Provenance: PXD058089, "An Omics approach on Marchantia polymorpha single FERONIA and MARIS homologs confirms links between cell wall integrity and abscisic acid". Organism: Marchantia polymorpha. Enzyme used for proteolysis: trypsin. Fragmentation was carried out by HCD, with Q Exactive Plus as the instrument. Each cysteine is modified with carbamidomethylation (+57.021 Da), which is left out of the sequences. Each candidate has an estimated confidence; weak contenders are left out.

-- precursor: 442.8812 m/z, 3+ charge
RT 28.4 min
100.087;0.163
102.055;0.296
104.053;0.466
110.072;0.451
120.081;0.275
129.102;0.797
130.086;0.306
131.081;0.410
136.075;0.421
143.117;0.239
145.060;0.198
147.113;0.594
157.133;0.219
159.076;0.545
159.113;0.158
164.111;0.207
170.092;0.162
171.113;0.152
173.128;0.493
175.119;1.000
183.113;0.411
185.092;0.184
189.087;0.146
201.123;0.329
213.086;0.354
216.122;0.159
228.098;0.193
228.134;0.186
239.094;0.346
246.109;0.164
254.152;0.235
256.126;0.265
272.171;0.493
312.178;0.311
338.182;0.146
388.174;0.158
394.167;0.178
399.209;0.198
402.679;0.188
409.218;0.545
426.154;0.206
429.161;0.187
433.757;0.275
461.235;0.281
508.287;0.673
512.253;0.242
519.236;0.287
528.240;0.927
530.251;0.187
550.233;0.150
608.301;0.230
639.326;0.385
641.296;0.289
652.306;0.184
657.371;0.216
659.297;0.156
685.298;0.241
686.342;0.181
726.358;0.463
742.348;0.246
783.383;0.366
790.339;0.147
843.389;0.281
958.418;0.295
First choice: ISAPDTTEAEHR
Match probability: 0.99
Chemical formula: C54H87N17O22
Precursor mass error: +0.5 ppm
Share of listed intensity explained: 32%
Precursor neutral mass: 1325.622 Da
What each peak is:
175.12	y1
528.24	y9^2
173.13	a2
110.07	H immonium
183.11	b2-H2O
201.12	b2
312.18	y2
102.06	E immonium
958.42	y8
641.30	y5
519.24	y9-H2O^2
843.39	y7
742.35	y6
512.25	y4
254.15	b3-H2O
686.34	b7
Probable second peptide in the scan: TGSMVAYR/2 at m/z 442.72, with b2 159.08, b3 246.11, y2 338.18, y3 409.22, y4 508.29, y5 639.33, y6 726.36, y7 783.38